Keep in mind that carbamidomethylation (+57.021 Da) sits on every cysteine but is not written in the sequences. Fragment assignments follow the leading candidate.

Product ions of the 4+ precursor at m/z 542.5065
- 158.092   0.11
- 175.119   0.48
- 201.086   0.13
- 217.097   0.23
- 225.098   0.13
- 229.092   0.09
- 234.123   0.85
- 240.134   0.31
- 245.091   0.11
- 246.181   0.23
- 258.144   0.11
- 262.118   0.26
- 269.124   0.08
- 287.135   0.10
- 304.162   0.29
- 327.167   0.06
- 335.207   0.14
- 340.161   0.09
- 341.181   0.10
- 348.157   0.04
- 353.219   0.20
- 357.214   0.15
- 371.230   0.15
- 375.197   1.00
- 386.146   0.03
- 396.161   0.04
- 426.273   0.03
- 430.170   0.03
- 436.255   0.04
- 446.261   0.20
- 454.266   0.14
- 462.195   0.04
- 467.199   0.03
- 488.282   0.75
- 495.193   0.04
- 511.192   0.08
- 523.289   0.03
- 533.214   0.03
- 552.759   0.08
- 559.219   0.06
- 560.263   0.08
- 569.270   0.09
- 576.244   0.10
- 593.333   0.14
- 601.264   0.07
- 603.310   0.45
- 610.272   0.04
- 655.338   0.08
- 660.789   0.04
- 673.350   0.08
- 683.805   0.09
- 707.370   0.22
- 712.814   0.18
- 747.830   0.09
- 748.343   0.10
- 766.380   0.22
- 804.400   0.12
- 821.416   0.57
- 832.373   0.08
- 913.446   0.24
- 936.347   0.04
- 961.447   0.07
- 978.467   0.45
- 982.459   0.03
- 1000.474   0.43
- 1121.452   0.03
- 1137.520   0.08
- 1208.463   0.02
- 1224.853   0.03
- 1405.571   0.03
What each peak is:
ion	m/z
y1 +R	175.119
y2 +E	304.162
y3 +A	375.197
y4 +L	488.282
y5 +D	603.310
y6 +Y	766.380
y7 +F	913.446
y8 +S	1000.474
y9++ +H	569.270
y11++ +ND	683.805
y13++ +AG	747.830
b2 +EK	258.144
b3 +L	371.230
b6 +TSN	673.350
y1-NH3	158.092
y2-NH3	287.135
y8-H2O	982.459
y9-H2O++	560.263
b2-H2O	240.134
b3-H2O	353.219
b4-H2O	454.266
b6-H2O	655.338
int. AE	201.086
int. HS	225.098
Rank 1: EKLTSNAGNDHSFYDLAER, 99%
Theoretical neutral mass: 2165.9978 Da; Explained intensity: 51%; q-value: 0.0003; Protein match: Fibrinogen alpha chain (LOC106578169, A0A1S3N9Y0); Protein's organism: Salmo salar; Precursor neutral mass: 2165.997 Da
Looks chimeric with: NFNNFAEVK, charge 2, m/z 541.77; its peaks: y2 246.181, b2 262.118, y4 446.261, y5 593.333, y6 707.370, y7 821.416

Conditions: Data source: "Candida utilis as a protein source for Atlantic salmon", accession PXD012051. Sample source (organism): Salmo salar. Sample conditions: material: blood plasma. Cleaved with trypsin. The experiment used Q Exactive as its mass spectrometer.